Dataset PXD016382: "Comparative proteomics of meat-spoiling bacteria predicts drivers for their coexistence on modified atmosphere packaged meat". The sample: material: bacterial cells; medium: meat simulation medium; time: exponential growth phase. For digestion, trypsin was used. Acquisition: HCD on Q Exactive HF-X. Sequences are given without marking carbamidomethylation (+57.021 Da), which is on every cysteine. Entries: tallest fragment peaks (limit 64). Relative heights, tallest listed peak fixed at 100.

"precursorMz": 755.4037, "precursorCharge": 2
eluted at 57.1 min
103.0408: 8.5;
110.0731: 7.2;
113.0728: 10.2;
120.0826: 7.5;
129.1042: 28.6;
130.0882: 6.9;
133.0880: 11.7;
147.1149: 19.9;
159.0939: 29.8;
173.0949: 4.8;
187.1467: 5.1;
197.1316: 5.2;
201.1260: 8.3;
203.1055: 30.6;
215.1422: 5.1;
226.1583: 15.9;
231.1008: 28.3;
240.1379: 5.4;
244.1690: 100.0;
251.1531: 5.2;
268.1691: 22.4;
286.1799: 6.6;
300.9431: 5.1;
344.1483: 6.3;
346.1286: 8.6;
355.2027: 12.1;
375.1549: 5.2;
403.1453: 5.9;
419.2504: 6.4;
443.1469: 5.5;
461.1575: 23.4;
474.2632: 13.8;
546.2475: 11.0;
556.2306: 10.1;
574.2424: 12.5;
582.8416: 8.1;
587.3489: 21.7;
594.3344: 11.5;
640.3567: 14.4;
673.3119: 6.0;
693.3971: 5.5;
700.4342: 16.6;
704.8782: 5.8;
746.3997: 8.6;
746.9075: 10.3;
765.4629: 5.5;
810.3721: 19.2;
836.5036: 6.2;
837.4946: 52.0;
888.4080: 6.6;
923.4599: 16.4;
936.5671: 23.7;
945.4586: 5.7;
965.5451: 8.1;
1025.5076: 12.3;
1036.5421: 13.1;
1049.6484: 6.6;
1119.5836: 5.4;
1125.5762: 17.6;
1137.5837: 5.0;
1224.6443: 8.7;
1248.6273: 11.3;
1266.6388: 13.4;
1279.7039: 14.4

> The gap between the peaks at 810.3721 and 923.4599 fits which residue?
The peaks are 113.0878 apart, matching leucine or isoleucine (L/I) with residue mass 113.0841.

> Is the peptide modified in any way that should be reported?
No reportable modification.

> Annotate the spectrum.
- 147.1149: y(1)
- 244.1690: y(2)
- 474.2632: y(4)
- 587.3489: y(5)
- 700.4342: y(6)
- 837.4946: y(7)
- 419.2504: y(7)^2+
- 936.5671: y(8)
- 1049.6484: y(9)
- 582.8416: y(10)^2+
- 1279.7039: y(11)
- 640.3567: y(11)^2+
- 704.8782: y(12)^2+
- 231.1008: b(2)
- 346.1286: b(3)
- 461.1575: b(4)
- 574.2424: b(5)
- 673.3119: b(6)
- 810.3721: b(7)
- 923.4599: b(8)
- 1036.5421: b(9)
- 1137.5837: b(10)
- 1266.6388: b(11)
- 129.1042: y(1)-H2O
- 130.0882: y(1)-NH3
- 226.1583: y(2)-H2O
- 355.2027: y(3)-H2O
- 443.1469: b(4)-H2O
- 556.2306: b(5)-H2O
- 1119.5836: b(10)-H2O
- 1248.6273: b(11)-H2O
- 203.1055: a(2)
- 546.2475: a(5)
- 746.3997: prec-H2O^2+
- 187.1467: int. LT-CO
- 197.1316: int. LT-H2O
- 215.1422: int. LT
- 251.1531: int. HI
- 344.1483: int. DDL
- 110.0731: imm H
- 746.9075: prec-H2O^2+ isotope

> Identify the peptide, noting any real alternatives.
TEDDLVHILTEPK
ID confidence: 0.99